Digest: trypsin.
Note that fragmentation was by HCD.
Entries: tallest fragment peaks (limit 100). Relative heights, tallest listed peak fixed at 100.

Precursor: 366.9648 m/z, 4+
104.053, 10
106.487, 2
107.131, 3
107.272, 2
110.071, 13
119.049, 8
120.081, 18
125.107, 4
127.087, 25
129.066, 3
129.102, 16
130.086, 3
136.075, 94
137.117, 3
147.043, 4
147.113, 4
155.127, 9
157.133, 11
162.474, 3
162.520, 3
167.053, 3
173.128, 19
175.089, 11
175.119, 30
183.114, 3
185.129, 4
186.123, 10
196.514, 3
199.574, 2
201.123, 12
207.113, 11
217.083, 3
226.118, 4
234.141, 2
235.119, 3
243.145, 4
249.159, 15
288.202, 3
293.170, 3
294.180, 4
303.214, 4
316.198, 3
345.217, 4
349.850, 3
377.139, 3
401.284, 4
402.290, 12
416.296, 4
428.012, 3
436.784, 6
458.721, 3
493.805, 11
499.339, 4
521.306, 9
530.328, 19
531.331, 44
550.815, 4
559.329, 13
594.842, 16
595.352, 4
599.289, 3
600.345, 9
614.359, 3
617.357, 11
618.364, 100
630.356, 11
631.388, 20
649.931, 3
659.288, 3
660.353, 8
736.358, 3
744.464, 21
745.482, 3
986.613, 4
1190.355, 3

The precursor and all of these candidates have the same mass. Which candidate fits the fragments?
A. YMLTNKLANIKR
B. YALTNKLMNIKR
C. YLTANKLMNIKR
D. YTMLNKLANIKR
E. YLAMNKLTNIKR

The answer is YLAMNKLTNIKR, option E. Matched fragment ions of the b and y series: 3 for A, 4 for B, 4 for C, 3 for D and 11 for E.

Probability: 0.99
Fragment matches:
immonium M	104.053
immonium Y	136.075
y1	175.119
a2	249.159
y2	303.214
y5^2+	316.198
y3	416.296
y7^2+	436.784
y8^2+	493.805
y9-NH3^2+	550.815
y9^2+	559.329
y10^2+	594.842
y5-NH3	614.359
y5	631.388
y6	744.464
y8	986.613